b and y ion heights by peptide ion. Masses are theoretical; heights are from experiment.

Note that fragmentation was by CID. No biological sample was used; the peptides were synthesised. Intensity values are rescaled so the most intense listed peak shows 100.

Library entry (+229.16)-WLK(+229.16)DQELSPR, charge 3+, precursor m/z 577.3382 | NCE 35
BEGIN PEAKS
m/z 175.119, abundance 2, ann y1
m/z 272.172, abundance 3, ann y2
m/z 359.204, abundance 2, ann y3
m/z 416.250, abundance 5, ann b1
m/z 443.799, abundance 7, ann b3²⁺
m/z 472.288, abundance 24, ann y4
m/z 501.313, abundance 100, ann b4²⁺
m/z 529.334, abundance 2, ann b2
m/z 565.342, abundance 9, ann b5²⁺
m/z 601.330, abundance 6, ann y5
m/z 629.863, abundance 49, ann b6²⁺
m/z 657.883, abundance 6, ann y9²⁺
m/z 686.405, abundance 13, ann b7²⁺
m/z 729.389, abundance 43, ann y6
m/z 778.448, abundance 7, ann b9²⁺
m/z 844.416, abundance 5, ann y7
END PEAKS

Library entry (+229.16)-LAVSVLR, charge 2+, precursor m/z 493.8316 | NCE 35
BEGIN PEAKS
m/z 175.119, abundance 47, ann y1
m/z 288.203, abundance 4, ann y2
m/z 343.254, abundance 35, ann b1
m/z 387.271, abundance 4, ann y3
m/z 414.291, abundance 30, ann b2
m/z 474.303, abundance 31, ann y4
m/z 513.360, abundance 31, ann b3
m/z 573.372, abundance 21, ann y5
m/z 600.392, abundance 58, ann b4
m/z 644.409, abundance 77, ann y6
m/z 699.460, abundance 100, ann b5
m/z 812.544, abundance 71, ann b6
END PEAKS

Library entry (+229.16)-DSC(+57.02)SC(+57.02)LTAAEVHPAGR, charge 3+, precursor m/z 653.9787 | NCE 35
BEGIN PEAKS
m/z 200.619, abundance 1, ann y4²⁺
m/z 232.140, abundance 3, ann y2
m/z 269.148, abundance 10, ann y5²⁺
m/z 303.178, abundance 3, ann y3
m/z 318.682, abundance 6, ann y6²⁺
m/z 345.197, abundance 4, ann b1
m/z 383.204, abundance 5, ann y7²⁺
m/z 400.230, abundance 92, ann y4
m/z 418.722, abundance 7, ann y8²⁺
m/z 432.229, abundance 5, ann b2
m/z 454.241, abundance 14, ann y9²⁺
m/z 504.765, abundance 15, ann y10²⁺
m/z 537.289, abundance 66, ann y5
m/z 561.307, abundance 10, ann y11²⁺
m/z 592.260, abundance 15, ann b3
m/z 636.358, abundance 100, ann y6
m/z 641.322, abundance 31, ann y12²⁺
m/z 679.292, abundance 10, ann b4
m/z 684.838, abundance 3, ann y13²⁺
m/z 764.853, abundance 5, ann y14²⁺
m/z 765.400, abundance 35, ann y7
m/z 780.853, abundance 98, ann b12²⁺
m/z 808.369, abundance 5, ann y15²⁺
m/z 829.379, abundance 15, ann b13²⁺
m/z 836.437, abundance 43, ann y8
m/z 839.323, abundance 25, ann b5
m/z 864.898, abundance 7, ann b14²⁺
m/z 907.474, abundance 36, ann y9
m/z 952.407, abundance 18, ann b6
m/z 1008.522, abundance 16, ann y10
m/z 1053.454, abundance 13, ann b7
m/z 1121.606, abundance 4, ann y11
m/z 1124.491, abundance 7, ann b8
m/z 1195.528, abundance 6, ann b9
m/z 1324.571, abundance 5, ann b10
m/z 1423.640, abundance 13, ann b11
END PEAKS

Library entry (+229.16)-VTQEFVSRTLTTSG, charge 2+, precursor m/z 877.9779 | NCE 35
BEGIN PEAKS
m/z 329.239, abundance 33, ann b1
m/z 365.167, abundance 1, ann y4
m/z 430.286, abundance 17, ann b2
m/z 558.345, abundance 26, ann b3
m/z 579.298, abundance 4, ann y6
m/z 588.832, abundance 32, ann b8²⁺
m/z 599.309, abundance 3, ann y11²⁺
m/z 639.356, abundance 17, ann b9²⁺
m/z 663.338, abundance 2, ann y12²⁺
m/z 687.387, abundance 79, ann b4
m/z 695.898, abundance 27, ann b10²⁺
m/z 735.400, abundance 14, ann y7
m/z 746.422, abundance 35, ann b11²⁺
m/z 796.946, abundance 31, ann b12²⁺
m/z 822.432, abundance 44, ann y8
m/z 834.456, abundance 62, ann b5
m/z 840.462, abundance 32, ann b13²⁺
m/z 921.500, abundance 26, ann y9
m/z 933.524, abundance 66, ann b6
m/z 1020.556, abundance 19, ann b7
m/z 1068.568, abundance 75, ann y10
m/z 1176.657, abundance 7, ann b8
m/z 1197.611, abundance 33, ann y11
m/z 1277.705, abundance 4, ann b9
m/z 1325.670, abundance 24, ann y12
m/z 1390.789, abundance 9, ann b10
m/z 1426.717, abundance 100, ann y13
m/z 1491.837, abundance 4, ann b11
END PEAKS

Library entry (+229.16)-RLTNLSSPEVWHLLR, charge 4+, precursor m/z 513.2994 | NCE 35
BEGIN PEAKS
m/z 175.119, abundance 4, ann y1
m/z 269.677, abundance 15, ann y4²⁺
m/z 288.203, abundance 7, ann y2
m/z 357.727, abundance 2, ann b4²⁺
m/z 362.716, abundance 15, ann y5²⁺
m/z 386.271, abundance 1, ann b1
m/z 401.287, abundance 24, ann y3
m/z 408.556, abundance 2, ann y10³⁺
m/z 412.250, abundance 14, ann y6²⁺
m/z 414.269, abundance 7, ann b5²⁺
m/z 446.251, abundance 1, ann y11³⁺
m/z 457.785, abundance 3, ann b6²⁺
m/z 476.772, abundance 4, ann y7²⁺
m/z 484.265, abundance 3, ann y12³⁺
m/z 499.355, abundance 14, ann b2
m/z 501.301, abundance 17, ann b7²⁺
m/z 517.947, abundance 1, ann y13³⁺
m/z 525.298, abundance 6, ann y8²⁺
m/z 538.346, abundance 40, ann y4
m/z 549.827, abundance 3, ann b8²⁺
m/z 550.637, abundance 19, ann b12³⁺
m/z 555.642, abundance 2, ann y14³⁺
m/z 568.814, abundance 1, ann y9²⁺
m/z 588.332, abundance 5, ann b13³⁺
m/z 600.403, abundance 8, ann b3
m/z 612.330, abundance 4, ann y10²⁺
m/z 614.348, abundance 100, ann b9²⁺
m/z 626.026, abundance 6, ann b14³⁺
m/z 663.883, abundance 49, ann b10²⁺
m/z 724.425, abundance 19, ann y5
m/z 725.894, abundance 7, ann y12²⁺
m/z 756.922, abundance 18, ann b11²⁺
m/z 823.494, abundance 3, ann y6
m/z 825.452, abundance 1, ann b12²⁺
m/z 1001.594, abundance 1, ann b7
m/z 1326.758, abundance 1, ann b10
END PEAKS

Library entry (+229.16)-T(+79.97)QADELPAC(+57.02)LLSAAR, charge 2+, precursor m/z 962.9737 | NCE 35
BEGIN PEAKS
m/z 317.193, abundance 6, ann y3
m/z 404.225, abundance 8, ann y4
m/z 411.184, abundance 22, ann b1
m/z 431.234, abundance 2, ann y8²⁺
m/z 517.309, abundance 9, ann y5
m/z 536.303, abundance 4, ann y10²⁺
m/z 539.243, abundance 11, ann b2
m/z 600.824, abundance 4, ann y11²⁺
m/z 610.280, abundance 22, ann b3
m/z 630.393, abundance 9, ann y6
m/z 658.337, abundance 1, ann y12²⁺
m/z 725.307, abundance 79, ann b4
m/z 757.885, abundance 23, ann y14²⁺
m/z 790.424, abundance 17, ann y7
m/z 854.349, abundance 53, ann b5
m/z 861.461, abundance 14, ann y8
m/z 958.514, abundance 2, ann y9
m/z 967.434, abundance 12, ann b6
m/z 1064.486, abundance 4, ann b7
m/z 1071.598, abundance 65, ann y10
m/z 1135.523, abundance 8, ann b8
m/z 1200.641, abundance 100, ann y11
m/z 1295.554, abundance 2, ann b9
m/z 1315.667, abundance 34, ann y12
m/z 1386.705, abundance 29, ann y13
m/z 1408.638, abundance 4, ann b10
m/z 1514.763, abundance 49, ann y14
m/z 1521.722, abundance 6, ann b11
m/z 1608.754, abundance 2, ann b12
m/z 1679.791, abundance 2, ann b13
m/z 1750.828, abundance 11, ann b14
END PEAKS

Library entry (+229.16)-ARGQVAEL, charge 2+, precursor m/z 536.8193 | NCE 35
BEGIN PEAKS
m/z 261.145, abundance 1, ann y2
m/z 301.207, abundance 2, ann b1
m/z 321.698, abundance 6, ann b4²⁺
m/z 332.182, abundance 1, ann y3
m/z 371.232, abundance 12, ann b5²⁺
m/z 406.751, abundance 25, ann b6²⁺
m/z 457.308, abundance 23, ann b2
m/z 471.272, abundance 100, ann b7²⁺
m/z 514.330, abundance 6, ann b3
m/z 642.388, abundance 3, ann b4
m/z 741.457, abundance 8, ann b5
m/z 772.431, abundance 1, ann y7
m/z 812.494, abundance 14, ann b6
m/z 941.537, abundance 6, ann b7
END PEAKS

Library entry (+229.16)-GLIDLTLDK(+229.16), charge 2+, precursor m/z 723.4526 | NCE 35
BEGIN PEAKS
m/z 287.192, abundance 8, ann b1
m/z 376.276, abundance 60, ann y1
m/z 400.276, abundance 22, ann b2
m/z 491.303, abundance 11, ann y2
m/z 513.360, abundance 15, ann b3
m/z 604.387, abundance 13, ann y3
m/z 628.387, abundance 100, ann b4
m/z 705.434, abundance 23, ann y4
m/z 741.471, abundance 13, ann b5
m/z 818.518, abundance 70, ann y5
m/z 842.518, abundance 13, ann b6
m/z 933.545, abundance 27, ann y6
m/z 955.603, abundance 8, ann b7
m/z 1046.630, abundance 17, ann y7
m/z 1070.630, abundance 67, ann b8
m/z 1159.714, abundance 4, ann y8
END PEAKS

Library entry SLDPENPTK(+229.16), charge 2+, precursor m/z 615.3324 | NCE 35
BEGIN PEAKS
m/z 316.150, abundance 2, ann b3
m/z 344.713, abundance 2, ann y4²⁺
m/z 376.276, abundance 5, ann y1
m/z 457.761, abundance 100, ann y6²⁺
m/z 477.323, abundance 3, ann y2
m/z 515.274, abundance 39, ann y7²⁺
m/z 542.246, abundance 6, ann b5
m/z 571.816, abundance 2, ann y8²⁺
m/z 574.376, abundance 61, ann y3
m/z 656.289, abundance 29, ann b6
m/z 688.419, abundance 11, ann y4
m/z 753.341, abundance 1, ann b7
m/z 817.462, abundance 1, ann y5
m/z 854.389, abundance 2, ann b8
m/z 914.514, abundance 7, ann y6
m/z 1029.541, abundance 2, ann y7
END PEAKS